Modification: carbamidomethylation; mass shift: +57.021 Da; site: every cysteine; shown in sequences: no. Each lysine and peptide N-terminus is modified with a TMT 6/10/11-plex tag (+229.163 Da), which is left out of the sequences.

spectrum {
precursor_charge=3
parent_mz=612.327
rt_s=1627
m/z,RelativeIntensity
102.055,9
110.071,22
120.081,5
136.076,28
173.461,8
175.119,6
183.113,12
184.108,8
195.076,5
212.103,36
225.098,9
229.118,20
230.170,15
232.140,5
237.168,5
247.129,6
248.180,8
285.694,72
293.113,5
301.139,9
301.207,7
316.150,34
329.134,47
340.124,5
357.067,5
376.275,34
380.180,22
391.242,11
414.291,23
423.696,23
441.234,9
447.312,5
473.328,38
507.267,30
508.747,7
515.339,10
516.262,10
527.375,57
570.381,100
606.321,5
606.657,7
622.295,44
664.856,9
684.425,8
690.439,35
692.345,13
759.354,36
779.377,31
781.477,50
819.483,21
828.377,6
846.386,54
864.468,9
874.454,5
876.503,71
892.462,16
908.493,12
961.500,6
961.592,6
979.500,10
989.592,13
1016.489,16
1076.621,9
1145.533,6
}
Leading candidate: ALLYEGISHDFQGR
Certainty: 0.99
Modified residues: only the fixed ones
Chemical formula: C80[13C]4H128N21[15N]O24
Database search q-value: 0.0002
From protein: Protein SPMIP1 (SPMIP1, A0A1B0GUX0)
Protein positions: 97-110
Organism: Homo sapiens
Observed mass: 1833.959 Da
Stretches of unproven order: F11-Q12
Explained peaks: 175.119 is y1 | 232.140 is y2 | 507.267 is y4 | 622.295 is y5 | 759.354 is y6 | 380.180 is y6²⁺ | 846.386 is y7 | 423.696 is y7²⁺ | 1016.489 is y9 | 508.747 is y9²⁺ | 1145.533 is y10 | 301.207 is b1 | 414.291 is b2 | 527.375 is b3 | 690.439 is b4 | 819.483 is b5 | 876.503 is b6 | 989.592 is b7 | 1076.621 is b8 | 664.856 is b10²⁺ | 828.377 is y7-H2O | 961.592 is a7 | 606.321 is prec-H2O³⁺ | 606.657 is prec-NH3³⁺ | 225.098 is internal-SH | 293.113 is internal-YE | 340.124 is internal-SHD | 102.055 is imm(E) | 110.071 is imm(H) | 120.081 is imm(F) | 136.076 is imm(Y) | 230.170 is tag ion

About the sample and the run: The sample was obtained from Homo sapiens. The protease used was trypsin. Precursors were fragmented using HCD; instrument: Orbitrap Fusion.